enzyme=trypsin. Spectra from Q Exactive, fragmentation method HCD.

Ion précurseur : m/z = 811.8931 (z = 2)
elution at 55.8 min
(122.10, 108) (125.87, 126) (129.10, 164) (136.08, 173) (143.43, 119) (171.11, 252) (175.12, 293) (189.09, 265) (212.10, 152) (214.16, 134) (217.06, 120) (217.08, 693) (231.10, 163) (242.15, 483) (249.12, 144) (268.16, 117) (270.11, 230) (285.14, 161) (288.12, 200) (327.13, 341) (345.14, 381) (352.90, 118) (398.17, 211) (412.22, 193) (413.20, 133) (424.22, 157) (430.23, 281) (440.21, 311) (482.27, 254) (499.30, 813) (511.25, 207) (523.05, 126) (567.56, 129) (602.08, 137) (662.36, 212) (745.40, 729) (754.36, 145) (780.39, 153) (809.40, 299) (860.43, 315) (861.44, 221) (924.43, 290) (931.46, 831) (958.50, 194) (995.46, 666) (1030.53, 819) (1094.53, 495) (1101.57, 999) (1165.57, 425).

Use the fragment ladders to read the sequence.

The precursor m/z of 811.8931 at charge 2+ translates to a neutral mass of 1621.772 Da.

y series, C-terminal residue first, counted from water plus a proton (19.018):
y1 175.12: +156.10 = R
y 499.30: +324.18 = an unresolved gap
y 662.36: +163.06 = Y
y 809.40: +147.04 = M(+15.99)
y 924.43: +115.03 = D
y 995.46: +71.03 = A
y 1094.53: +99.07 = V
y 1165.57: +71.04 = A
From the end of the y ladder to the whole peptide (MH+): 457.21 = an unresolved gap

b series (read from the N-terminus; start 1.007, a proton):
b2 217.08: +216.07 = tentatively D + T, or E + S, order unknown
b3 288.12: +71.04 = A
b4 345.14: +57.02 = G

Between the cleavages of b 345.14 and y 1165.57, by the precursor mass: 113.08 = L/I

So far the sequence reads <216.07>AGLAVADM[Oxidation]Y<324.18>R, with masses in place of the unread parts. Leu and Ile weigh the same, so both are written L.

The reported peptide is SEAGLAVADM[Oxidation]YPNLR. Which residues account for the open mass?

- SE: calculated 216.075, observed 216.07
- PNL: calculated 324.180, observed 324.18
Calculated mass 1621.777 Da; observed 1621.772 Da.

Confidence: 99%
Labelled peaks:
175.12,y1
499.30,y4
662.36,y5
809.40,y6
924.43,y7
995.46,y8
1094.53,y9
1165.57,y10
217.08,b2
288.12,b3
345.14,b4
482.27,y4-NH3
745.40,y6-CH4SO
860.43,y7-CH4SO
931.46,y8-CH4SO
1030.53,y9-CH4SO
1101.57,y10-CH4SO
270.11,b3-H2O
327.13,b4-H2O
440.21,b5-H2O
511.25,b6-H2O
189.09,a2
171.11,GL internal
212.10,PN internal
242.15,AGL internal
136.08,imm. Y